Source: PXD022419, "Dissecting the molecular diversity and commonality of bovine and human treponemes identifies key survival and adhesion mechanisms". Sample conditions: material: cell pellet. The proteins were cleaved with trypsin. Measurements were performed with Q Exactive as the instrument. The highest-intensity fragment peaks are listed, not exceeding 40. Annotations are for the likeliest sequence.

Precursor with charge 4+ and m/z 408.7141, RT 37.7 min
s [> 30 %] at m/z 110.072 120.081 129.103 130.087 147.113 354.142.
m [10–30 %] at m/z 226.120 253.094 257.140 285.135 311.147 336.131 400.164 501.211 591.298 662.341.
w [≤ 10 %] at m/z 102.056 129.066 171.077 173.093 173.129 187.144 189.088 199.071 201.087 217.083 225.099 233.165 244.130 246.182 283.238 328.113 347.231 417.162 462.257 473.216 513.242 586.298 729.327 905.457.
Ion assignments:
147.113  y1
246.182  y2
347.231  y3
462.257  y4
591.298  y5
662.341  y6
905.457  y8
129.103  y1-H2O
130.087  y1-NH3
187.144  a2
173.093  internal AE-CO
189.088  internal TD-CO
199.071  internal TD-H2O
201.087  internal AE
217.083  internal TD
225.099  internal DH-CO
244.130  internal DK
253.094  internal DH
257.140  internal HF-CO
285.135  internal HF
336.131  internal TDH-H2O
354.142  internal TDH
400.164  internal DHF
417.162  internal AEDT
501.211  internal TDHF
102.056  immonium E
110.072  immonium H
120.081  immonium F
Best candidate: ITDHFIDKAEDTVK (confidence 0.99)
PTMs: none; Molecular formula: C72H114N18O25; Precursor mass error: +4.3 ppm; Explained intensity: 85%; Backbone bonds with an ion: 7 of 13; Observed mass: 1630.827 Da